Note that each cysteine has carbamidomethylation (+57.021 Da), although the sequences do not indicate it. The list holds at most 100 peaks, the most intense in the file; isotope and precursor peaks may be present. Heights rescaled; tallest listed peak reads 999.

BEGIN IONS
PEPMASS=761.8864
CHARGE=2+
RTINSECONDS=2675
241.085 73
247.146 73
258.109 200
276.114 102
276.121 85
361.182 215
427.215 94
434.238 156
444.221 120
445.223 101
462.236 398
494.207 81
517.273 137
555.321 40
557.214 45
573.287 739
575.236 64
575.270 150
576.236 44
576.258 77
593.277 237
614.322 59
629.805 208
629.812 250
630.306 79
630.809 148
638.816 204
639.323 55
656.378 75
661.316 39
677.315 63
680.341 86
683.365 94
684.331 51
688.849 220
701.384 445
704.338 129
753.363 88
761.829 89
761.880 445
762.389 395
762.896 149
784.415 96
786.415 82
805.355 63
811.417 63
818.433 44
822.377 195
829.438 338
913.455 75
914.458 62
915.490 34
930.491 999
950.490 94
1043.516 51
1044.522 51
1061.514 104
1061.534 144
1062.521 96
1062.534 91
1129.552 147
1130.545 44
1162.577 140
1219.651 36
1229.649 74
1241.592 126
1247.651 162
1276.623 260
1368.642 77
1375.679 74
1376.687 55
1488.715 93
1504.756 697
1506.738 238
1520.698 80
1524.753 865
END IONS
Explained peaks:
247.146 → b2
258.109 → y2-H2O
276.121 → y2
361.182 → b3
434.238 → a4
444.221 → b4-H2O
462.236 → b4
573.287 → y5
575.270 → b5-H2O
576.258 → b5-NH3
593.277 → b5
629.812 → y11-H2O++
638.816 → y11++
639.323 → y11++ M+1
680.341 → b12-NH3++
683.365 → y6-H2O
688.849 → b12++
701.384 → y6
753.363 → parent-NH3++
761.880 → parent++
805.355 → b7-NH3
822.377 → b7
829.438 → y7
913.455 → y8-NH3
914.458 → y8-NH3 M+1
930.491 → y8
950.490 → b8
1043.516 → y9-H2O
1044.522 → y9-NH3
1061.534 → y9
1062.534 → y9 M+1
1162.577 → y10
1219.651 → a11
1229.649 → b11-H2O
1247.651 → b11
1276.623 → y11
1375.679 → y12
1376.687 → y12 M+1
Possible peptides:
  FVNTMTQKPTVEQ: confident
Modifications: none
Precursor error: +5.6 ppm
Matched intensity: 59%
Cleavages seen: 10 of 12
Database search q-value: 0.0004
Measured neutral mass: 1521.758 Da
Peptide ends: one end was not made by the enzyme
Order not shown by the fragments: P9-V11

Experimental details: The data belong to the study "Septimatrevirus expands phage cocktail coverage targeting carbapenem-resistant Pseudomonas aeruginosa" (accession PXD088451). Protease: trypsin. MS/MS acquired on timsTOF HT.